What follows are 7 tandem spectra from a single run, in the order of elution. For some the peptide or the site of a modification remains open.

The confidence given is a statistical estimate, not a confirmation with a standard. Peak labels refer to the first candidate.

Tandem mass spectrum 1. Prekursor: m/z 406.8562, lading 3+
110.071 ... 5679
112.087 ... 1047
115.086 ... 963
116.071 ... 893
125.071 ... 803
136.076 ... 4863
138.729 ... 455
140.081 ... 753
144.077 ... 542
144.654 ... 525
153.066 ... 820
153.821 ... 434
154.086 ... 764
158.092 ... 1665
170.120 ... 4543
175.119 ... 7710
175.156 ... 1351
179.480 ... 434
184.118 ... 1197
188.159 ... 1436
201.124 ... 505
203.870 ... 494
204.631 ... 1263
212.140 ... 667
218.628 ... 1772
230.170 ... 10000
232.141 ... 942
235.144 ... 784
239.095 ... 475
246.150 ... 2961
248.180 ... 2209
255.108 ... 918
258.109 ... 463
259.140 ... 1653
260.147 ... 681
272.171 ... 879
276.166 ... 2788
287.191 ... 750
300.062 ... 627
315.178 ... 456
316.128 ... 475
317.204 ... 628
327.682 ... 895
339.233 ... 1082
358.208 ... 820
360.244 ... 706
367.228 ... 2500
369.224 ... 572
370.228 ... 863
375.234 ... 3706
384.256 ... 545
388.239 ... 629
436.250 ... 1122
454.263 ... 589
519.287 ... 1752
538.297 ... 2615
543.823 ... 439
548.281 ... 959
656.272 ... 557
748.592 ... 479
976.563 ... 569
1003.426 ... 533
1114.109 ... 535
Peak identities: y1 +R (175.119) | y2 +T (276.166) | y3 +V (375.234) | y4 +Y (538.297) | b1 +[TMT6plex]-H (367.228) | b1²⁺ (184.118) | y1-NH3 (158.092) | y2-NH3 (259.140) | y3-NH3 (358.208) | b2-H3PO4 (436.250) | b2-H3PO4²⁺ (218.628) | a1 (339.233) | internal-VT (201.124) | imm(H) (110.071) | imm(R-NH3) (112.087) | imm(Y) (136.076) | cleaved tag (230.170)
What it could be:
  [TMT6plex]-HS[Phospho]M[Oxidation]YVTR	99%

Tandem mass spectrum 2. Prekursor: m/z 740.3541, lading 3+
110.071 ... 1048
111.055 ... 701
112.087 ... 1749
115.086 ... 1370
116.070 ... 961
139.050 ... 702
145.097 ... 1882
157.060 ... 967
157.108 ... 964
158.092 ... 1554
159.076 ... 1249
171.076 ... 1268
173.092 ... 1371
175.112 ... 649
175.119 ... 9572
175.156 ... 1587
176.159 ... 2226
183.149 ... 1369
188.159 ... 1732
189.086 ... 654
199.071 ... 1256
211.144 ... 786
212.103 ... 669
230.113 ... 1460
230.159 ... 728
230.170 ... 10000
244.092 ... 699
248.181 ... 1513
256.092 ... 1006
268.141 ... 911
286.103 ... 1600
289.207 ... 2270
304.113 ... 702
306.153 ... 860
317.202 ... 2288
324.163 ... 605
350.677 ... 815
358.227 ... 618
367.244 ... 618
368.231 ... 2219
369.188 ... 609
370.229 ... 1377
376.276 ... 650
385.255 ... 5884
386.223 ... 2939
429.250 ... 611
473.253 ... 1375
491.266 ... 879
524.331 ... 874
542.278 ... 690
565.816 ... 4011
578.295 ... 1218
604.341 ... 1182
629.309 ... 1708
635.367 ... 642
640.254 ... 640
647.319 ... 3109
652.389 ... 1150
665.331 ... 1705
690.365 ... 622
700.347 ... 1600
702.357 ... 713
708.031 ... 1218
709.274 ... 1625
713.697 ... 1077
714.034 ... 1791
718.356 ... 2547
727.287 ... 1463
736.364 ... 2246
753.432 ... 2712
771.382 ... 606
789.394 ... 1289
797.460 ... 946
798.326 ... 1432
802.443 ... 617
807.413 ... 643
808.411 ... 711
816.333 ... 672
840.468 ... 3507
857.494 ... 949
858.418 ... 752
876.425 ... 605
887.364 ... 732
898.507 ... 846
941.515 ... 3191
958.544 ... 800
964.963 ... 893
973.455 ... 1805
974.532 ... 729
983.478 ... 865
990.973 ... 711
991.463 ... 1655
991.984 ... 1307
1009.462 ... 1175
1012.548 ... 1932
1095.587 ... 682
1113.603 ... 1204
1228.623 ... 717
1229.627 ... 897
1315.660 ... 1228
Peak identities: y1 +R (175.119) | y3 +PL (385.255) | y7 (857.494) | y7²⁺ (429.250) | y8 +T (958.544) | y10²⁺ +TA (565.816) | y13²⁺ +ASD (702.357) | b1 +[TMT6plex]-S (317.202) | b3 +SS (491.266) | b6 +S[Phospho]SA (816.333) | b7 +A (887.364) | y1-H2O (157.108) | y1-NH3 (158.092) | y3-H2O (367.244) | y3-NH3 (368.231) | y4-NH3 (524.331) | y5-NH3 (652.389) | y6-NH3 (753.432) | y7-NH3 (840.468) | y8-NH3 (941.515) | y9-NH3 (1012.548) | y10-NH3 (1113.603) | y11-NH3 (1228.623) | y12-NH3 (1315.660) | b2-H2O (386.223) | b3-H2O (473.253) | b4-H2O (640.254) | b5-H3PO4 (647.319) | b5-H2O (727.287) | b6-H3PO4 (718.356) | b6-H2O (798.326) | b7-H3PO4 (789.394) | b8-H3PO4 (876.425) | a1 (289.207) | internal-TA-CO (145.097) | internal-SA (159.076) | internal-TS-H2O (171.076) | internal-TA (173.092) | internal-PL-CO (183.149) | internal-TS (189.086) | internal-PL (211.144) | internal-TQ-H2O (212.103) | internal-TQ (230.113) | internal-SDT-H2O (286.103) | internal-SDT (304.113) | imm(R-NH3) (112.087) | cleaved tag (230.170) | y11-NH3 isotope (1229.627)
What it could be:
  [TMT6plex]-SSSS[Phospho]SAASDTATSTQRPLR	50%
  [TMT6plex]-SSSSS[Phospho]AASDTATSTQRPLR	30%
  [TMT6plex]-SS[Phospho]SSSAASDTATSTQRPLR	10%
  [TMT6plex]-SSS[Phospho]SSAASDTATSTQRPLR	5%

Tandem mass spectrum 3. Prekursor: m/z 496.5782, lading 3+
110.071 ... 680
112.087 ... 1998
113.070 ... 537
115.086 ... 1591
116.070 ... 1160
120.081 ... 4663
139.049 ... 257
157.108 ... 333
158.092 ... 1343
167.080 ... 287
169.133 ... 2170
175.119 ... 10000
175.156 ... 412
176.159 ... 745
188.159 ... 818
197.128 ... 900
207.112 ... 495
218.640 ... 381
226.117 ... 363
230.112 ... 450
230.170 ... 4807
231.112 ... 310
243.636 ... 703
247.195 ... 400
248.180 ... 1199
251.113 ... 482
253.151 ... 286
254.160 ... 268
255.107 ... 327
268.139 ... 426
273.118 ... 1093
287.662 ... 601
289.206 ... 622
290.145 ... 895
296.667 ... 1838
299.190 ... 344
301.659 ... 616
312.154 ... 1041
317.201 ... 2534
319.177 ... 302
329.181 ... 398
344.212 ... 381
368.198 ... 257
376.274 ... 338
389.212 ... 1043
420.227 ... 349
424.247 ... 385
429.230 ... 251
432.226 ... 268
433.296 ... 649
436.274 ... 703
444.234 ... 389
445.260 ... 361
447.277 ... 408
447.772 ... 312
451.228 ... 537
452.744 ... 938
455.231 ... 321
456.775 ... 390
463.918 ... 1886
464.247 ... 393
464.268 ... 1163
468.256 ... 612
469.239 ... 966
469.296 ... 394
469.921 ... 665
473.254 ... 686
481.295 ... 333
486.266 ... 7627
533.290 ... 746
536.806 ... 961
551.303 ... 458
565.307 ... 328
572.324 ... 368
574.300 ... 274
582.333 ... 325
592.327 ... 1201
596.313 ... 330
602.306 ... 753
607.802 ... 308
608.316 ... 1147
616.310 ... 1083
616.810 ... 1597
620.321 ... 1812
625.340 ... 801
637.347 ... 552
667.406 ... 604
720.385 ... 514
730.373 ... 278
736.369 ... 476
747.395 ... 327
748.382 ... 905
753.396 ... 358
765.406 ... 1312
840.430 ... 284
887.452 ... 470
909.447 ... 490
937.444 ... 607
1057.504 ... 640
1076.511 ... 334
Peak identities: y1 +R (175.119) | y2 +D (290.145) | y3 +V (389.212) | y4 +P (486.266) | y4²⁺ (243.636) | b1 +[TMT6plex]-S (317.201) | b2 +F (464.268) | b3 +S (551.303) | y1-H2O (157.108) | y1-NH3 (158.092) | y2-NH3 (273.118) | y4-H2O (468.256) | y4-NH3 (469.239) | y5-NH3 (625.340) | y6-NH3 (753.396) | y7-H3PO4²⁺ (420.227) | b3-H2O (533.290) | b4-H3PO4 (620.321) | b5-H3PO4 (748.382) | b6-H3PO4²⁺ (452.744) | b9-H3PO4²⁺ (608.316) | a1 (289.206) | a2 (436.274) | prec-H3PO4³⁺ (463.918) | internal-PV-CO (169.133) | internal-PV (197.128) | internal-RP (254.160) | internal-PVD (312.154) | imm(R-NH3) (112.087) | imm(F) (120.081) | cleaved tag (230.170)
What it could be:
  [TMT6plex]-SFSS[Phospho]QRPVDR	60%
  [TMT6plex]-SFS[Phospho]SQRPVDR	35%

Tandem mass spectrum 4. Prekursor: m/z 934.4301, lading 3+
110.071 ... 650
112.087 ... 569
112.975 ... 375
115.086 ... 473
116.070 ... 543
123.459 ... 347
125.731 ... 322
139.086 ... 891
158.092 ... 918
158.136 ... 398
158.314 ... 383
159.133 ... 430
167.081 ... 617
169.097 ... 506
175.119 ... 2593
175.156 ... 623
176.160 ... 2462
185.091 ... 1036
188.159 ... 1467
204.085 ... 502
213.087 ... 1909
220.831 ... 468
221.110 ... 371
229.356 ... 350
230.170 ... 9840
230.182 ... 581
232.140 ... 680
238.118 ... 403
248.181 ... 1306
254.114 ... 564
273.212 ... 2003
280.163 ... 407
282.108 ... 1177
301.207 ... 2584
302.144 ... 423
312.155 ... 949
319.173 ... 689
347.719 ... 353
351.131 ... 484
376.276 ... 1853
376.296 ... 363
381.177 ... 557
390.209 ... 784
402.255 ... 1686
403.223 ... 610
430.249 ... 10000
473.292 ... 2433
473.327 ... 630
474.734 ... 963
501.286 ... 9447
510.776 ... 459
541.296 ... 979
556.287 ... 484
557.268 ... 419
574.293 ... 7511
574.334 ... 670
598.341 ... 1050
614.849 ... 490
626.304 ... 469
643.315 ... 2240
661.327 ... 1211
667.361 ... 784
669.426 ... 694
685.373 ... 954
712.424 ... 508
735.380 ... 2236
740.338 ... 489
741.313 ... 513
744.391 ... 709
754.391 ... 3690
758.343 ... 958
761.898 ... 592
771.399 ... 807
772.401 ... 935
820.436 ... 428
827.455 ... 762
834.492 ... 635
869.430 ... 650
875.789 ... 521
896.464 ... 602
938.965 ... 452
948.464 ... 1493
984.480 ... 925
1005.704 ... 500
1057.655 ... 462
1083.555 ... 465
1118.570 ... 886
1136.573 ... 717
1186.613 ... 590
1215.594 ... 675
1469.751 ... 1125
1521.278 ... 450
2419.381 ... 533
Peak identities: y1 +R (175.119) | y2 +G (232.140) | y3 +S (319.173) | y4 +A (390.209) | y6 +PS (574.293) | b1 +[TMT6plex]-A (301.207) | b2 +E (430.249) | b3 +A (501.286) | b4 +P (598.341) | b5 +S (685.373) | y1-NH3 (158.092) | y3-NH3 (302.144) | y6-H2O (556.287) | y6-NH3 (557.268) | y7-H3PO4 (643.315) | y8-H3PO4 (758.343) | y13-H3PO4 (1469.751) | y13-H3PO4²⁺ (735.380) | y15-H3PO4²⁺ (820.436) | b5-H2O (667.361) | b6-H3PO4 (754.391) | b10-H3PO4 (1136.573) | a1 (273.212) | a2 (402.255) | a3 (473.292) | internal-PS-H2O (167.081) | internal-AP (169.097) | internal-PS (185.091) | internal-PD (213.087) | internal-PDV (312.155) | internal-PAGK[TMT6plex]E (712.424) | imm(R-NH3) (112.087) | cleaved tag (230.170)
What it could be:
  [TMT6plex]-AEAPSS[Phospho]PDVAPAGK[TMT6plex]EDS[Phospho]PSASGR	98%

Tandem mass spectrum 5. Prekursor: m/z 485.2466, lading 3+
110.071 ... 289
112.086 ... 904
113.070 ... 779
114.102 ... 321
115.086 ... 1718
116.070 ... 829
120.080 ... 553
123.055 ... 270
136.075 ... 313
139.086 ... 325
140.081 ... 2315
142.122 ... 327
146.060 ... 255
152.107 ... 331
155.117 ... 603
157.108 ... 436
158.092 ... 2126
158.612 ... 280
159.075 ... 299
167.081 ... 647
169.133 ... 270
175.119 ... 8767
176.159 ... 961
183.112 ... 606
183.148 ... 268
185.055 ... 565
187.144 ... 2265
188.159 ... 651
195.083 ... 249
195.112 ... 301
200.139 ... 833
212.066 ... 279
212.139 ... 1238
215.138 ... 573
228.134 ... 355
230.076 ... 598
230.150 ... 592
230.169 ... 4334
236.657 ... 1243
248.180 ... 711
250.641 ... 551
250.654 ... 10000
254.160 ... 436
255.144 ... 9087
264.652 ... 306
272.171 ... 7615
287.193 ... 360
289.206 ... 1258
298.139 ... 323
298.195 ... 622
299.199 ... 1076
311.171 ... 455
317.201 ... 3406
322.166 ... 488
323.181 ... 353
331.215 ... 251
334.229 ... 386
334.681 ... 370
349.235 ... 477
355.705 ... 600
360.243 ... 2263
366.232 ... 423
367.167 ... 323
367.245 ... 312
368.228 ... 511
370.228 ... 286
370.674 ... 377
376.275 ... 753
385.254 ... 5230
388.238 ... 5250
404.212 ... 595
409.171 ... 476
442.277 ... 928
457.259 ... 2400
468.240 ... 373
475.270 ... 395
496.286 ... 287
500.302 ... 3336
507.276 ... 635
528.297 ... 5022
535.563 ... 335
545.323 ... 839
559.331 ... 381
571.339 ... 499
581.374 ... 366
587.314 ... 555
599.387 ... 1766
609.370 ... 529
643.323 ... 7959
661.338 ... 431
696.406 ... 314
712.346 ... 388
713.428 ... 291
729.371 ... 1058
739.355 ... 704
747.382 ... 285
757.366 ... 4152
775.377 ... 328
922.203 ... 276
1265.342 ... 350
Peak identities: y1 +R (175.119) | y2 +P (272.171) | y3 +L (385.254) | y5 +LT (599.387) | y6 +N (713.428) | b1 +[TMT6plex]-S (317.201) | b2 +A (388.238) | y1-H2O (157.108) | y1-NH3 (158.092) | y2-H2O (254.160) | y2-NH3 (255.144) | y3-H2O (367.245) | y3-NH3 (368.228) | y5-H2O (581.374) | y6-NH3 (696.406) | b2-H2O (370.228) | b3-H3PO4 (457.259) | b4-H3PO4 (528.297) | b5-H3PO4 (643.323) | b6-H3PO4 (757.366) | a1 (289.206) | a2 (360.243) | internal-LT-CO (187.144) | internal-NL-CO (200.139) | internal-LT (215.138) | internal-NL (228.134) | internal-DN (230.076) | imm(R-NH3) (112.086) | cleaved tag (230.169)
What it could be:
  [TMT6plex]-SAS[Phospho]ADNLTLPR	99%

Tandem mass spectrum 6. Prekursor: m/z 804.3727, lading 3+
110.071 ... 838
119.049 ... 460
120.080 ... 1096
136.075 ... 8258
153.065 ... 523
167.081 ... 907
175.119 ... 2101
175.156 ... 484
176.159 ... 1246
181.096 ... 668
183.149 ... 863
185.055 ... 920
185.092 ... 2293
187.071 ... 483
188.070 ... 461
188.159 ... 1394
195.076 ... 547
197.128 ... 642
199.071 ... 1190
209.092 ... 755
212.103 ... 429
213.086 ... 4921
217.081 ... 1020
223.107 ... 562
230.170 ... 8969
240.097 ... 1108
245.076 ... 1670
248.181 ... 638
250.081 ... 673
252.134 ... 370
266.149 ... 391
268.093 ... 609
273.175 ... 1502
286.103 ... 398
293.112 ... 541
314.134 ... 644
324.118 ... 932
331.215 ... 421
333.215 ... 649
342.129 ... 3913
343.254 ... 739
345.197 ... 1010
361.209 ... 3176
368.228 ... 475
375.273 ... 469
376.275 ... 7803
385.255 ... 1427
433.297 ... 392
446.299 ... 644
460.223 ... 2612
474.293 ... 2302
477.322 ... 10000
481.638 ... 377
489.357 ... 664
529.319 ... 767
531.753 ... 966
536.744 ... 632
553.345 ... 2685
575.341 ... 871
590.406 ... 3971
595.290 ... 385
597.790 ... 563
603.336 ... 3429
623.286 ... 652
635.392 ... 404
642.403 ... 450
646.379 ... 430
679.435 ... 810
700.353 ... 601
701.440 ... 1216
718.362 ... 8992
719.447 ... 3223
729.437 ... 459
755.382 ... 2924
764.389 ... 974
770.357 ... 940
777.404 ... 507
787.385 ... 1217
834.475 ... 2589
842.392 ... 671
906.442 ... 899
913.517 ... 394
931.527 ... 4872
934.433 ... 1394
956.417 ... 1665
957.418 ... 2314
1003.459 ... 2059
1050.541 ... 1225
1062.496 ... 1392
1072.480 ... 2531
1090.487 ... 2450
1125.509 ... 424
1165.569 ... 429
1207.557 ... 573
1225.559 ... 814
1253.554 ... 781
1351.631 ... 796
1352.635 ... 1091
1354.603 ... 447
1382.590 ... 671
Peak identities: y1 +K[TMT6plex] (376.275) | y2 +T (477.322) | y3 +L (590.406) | y4 +E (719.447) | y5 +D (834.475) | y6 +P (931.527) | b1 +[TMT6plex]-M (361.209) | b2 +L (474.293) | b3 +E (603.336) | b4 +D (718.362) | b6 +SE (934.433) | y4-H2O (701.440) | y6-H2O (913.517) | b4-H2O (700.353) | b5-H2O (787.385) | b7-H3PO4 (1003.459) | b8-H3PO4 (1090.487) | b9-H3PO4 (1253.554) | b10-H3PO4 (1382.590) | a1 (333.215) | a2 (446.299) | a3 (575.341) | a6 (906.442) | internal-PD-CO (185.092) | internal-SE-H2O (199.071) | internal-PD (213.086) | internal-SE (217.081) | internal-ED (245.076) | internal-YE (293.112) | internal-EPD-H2O (324.118) | internal-EPD (342.129) | imm(Y) (136.075) | cleaved tag (230.170)
What it could be:
  [TMT6plex]-MLEDSES[Phospho]SYEPDELTK[TMT6plex]	65%
  [TMT6plex]-MLEDSESS[Phospho]YEPDELTK[TMT6plex]	25%
  [TMT6plex]-MLEDS[Phospho]ESSYEPDELTK[TMT6plex]	5%

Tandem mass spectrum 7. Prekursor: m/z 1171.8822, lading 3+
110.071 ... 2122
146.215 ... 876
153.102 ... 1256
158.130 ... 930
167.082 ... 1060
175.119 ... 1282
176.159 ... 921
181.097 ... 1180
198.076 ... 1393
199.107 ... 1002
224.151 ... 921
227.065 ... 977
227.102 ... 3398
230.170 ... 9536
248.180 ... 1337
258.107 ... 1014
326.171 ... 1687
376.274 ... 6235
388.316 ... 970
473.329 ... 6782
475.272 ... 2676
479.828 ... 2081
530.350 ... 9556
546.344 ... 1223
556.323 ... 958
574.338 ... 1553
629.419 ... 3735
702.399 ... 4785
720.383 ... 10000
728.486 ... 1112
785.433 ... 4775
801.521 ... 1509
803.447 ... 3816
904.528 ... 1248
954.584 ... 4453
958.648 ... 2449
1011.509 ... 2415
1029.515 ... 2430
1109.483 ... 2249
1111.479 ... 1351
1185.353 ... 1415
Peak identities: y1 +K[TMT6plex] (376.274) | y2 +P (473.329) | y3 +G (530.350) | y4 +V (629.419) | y5 +V (728.486) | y7 +PE (954.584) | b3 +[TMT6plex]-TGS (475.272) | b4 +V (574.338) | b5 +Q (702.399) | b6 +T (803.447) | b6-H2O (785.433) | a4 (546.344) | internal-TP-H2O (181.097) | internal-TP (199.107) | internal-PE (227.102) | internal-DAA (258.107) | internal-PDL (326.171) | cleaved tag (230.170)
What it could be:
  [TMT6plex]-TGSVQTPPDLES[Phospho]S[Phospho]EEVDAAEGAPEVVGPK[TMT6plex]	75%
  [TMT6plex]-TGSVQT[Phospho]PPDLES[Phospho]SEEVDAAEGAPEVVGPK[TMT6plex]	5%
  [TMT6plex]-TGSVQT[Phospho]PPDLESS[Phospho]EEVDAAEGAPEVVGPK[TMT6plex]	5%

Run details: The sample was sourced from Homo sapiens. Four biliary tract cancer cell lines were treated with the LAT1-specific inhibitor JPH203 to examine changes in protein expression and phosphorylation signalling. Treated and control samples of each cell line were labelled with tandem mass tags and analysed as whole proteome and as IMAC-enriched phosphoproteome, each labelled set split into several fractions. Sample details: strain: KKU-100; material: biliary tract cancer cells; extract: IMAC phosphopeptide enrichment. Proteolysis: trypsin. Spectra were acquired on Q Exactive.